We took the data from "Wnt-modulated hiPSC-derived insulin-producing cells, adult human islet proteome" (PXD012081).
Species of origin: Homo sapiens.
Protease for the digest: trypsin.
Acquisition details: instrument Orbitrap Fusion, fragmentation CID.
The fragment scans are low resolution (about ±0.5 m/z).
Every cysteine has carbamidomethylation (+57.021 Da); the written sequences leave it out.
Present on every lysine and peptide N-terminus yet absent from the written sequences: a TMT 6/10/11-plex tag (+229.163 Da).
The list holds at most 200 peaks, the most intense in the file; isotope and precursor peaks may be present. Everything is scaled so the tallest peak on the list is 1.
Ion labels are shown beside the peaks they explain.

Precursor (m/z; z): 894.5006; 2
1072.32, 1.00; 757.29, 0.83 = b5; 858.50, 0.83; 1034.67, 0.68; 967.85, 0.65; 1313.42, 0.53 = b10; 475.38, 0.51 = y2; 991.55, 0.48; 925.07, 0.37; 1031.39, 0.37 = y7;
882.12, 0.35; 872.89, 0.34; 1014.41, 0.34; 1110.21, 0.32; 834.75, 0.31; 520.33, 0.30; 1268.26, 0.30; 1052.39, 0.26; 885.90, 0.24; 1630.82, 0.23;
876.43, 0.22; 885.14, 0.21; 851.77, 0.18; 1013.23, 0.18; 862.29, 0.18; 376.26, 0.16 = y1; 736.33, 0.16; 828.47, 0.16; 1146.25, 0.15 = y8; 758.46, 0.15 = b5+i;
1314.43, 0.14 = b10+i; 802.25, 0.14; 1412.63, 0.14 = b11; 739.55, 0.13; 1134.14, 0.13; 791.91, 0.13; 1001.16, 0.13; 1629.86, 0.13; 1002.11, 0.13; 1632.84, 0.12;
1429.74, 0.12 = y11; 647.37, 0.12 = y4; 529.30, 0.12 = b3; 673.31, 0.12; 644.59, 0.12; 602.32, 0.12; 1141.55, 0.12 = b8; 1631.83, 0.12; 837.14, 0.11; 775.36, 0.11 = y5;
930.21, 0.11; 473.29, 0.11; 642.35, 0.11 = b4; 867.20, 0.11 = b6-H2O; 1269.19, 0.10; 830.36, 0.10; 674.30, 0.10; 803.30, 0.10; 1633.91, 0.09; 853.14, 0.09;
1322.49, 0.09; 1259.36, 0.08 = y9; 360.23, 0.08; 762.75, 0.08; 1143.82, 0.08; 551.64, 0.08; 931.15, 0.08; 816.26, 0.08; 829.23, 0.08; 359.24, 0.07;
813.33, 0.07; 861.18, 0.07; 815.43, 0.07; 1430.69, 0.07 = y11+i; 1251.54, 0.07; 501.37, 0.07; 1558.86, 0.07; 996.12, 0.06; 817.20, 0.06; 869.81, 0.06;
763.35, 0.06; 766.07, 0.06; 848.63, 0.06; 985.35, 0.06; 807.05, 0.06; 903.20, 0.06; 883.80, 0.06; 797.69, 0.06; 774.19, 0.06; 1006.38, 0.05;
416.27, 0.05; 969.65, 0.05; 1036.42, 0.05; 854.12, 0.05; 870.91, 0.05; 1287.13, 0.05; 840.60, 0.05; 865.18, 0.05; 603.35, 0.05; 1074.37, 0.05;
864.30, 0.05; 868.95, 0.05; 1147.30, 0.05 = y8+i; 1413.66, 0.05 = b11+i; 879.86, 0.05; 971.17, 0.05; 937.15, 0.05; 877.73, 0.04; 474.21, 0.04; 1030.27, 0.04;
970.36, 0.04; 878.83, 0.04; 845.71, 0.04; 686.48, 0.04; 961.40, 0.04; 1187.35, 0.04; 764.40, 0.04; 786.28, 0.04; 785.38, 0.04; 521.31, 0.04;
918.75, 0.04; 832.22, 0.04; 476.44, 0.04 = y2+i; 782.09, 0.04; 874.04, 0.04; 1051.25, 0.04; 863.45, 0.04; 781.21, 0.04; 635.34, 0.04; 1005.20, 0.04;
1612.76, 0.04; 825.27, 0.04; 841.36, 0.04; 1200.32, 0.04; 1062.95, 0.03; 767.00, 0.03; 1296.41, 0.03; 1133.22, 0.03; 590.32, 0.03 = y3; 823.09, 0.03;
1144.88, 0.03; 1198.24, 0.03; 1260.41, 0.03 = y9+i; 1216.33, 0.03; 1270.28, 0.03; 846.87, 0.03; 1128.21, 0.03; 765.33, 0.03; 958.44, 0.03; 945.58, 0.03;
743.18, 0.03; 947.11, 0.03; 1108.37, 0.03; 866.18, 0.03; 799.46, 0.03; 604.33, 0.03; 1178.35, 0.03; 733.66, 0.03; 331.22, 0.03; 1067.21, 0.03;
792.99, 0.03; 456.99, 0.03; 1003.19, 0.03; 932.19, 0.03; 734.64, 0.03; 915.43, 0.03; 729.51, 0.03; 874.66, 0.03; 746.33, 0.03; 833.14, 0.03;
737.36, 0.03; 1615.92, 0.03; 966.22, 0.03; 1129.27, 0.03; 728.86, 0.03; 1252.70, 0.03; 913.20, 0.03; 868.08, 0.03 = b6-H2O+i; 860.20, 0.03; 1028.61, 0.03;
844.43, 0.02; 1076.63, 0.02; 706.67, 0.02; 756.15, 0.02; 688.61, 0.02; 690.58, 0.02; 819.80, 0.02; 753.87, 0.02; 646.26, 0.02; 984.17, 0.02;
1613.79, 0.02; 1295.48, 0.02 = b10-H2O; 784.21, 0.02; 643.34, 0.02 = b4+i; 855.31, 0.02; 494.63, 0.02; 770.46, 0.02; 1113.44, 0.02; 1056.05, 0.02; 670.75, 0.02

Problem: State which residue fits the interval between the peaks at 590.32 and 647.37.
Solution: Peak-to-peak difference 57.05; matches glycine (G), residue mass 57.02.

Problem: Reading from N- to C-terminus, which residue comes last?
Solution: K, lysine.

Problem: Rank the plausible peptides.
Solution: EGLLDQQQGDVK (0.99)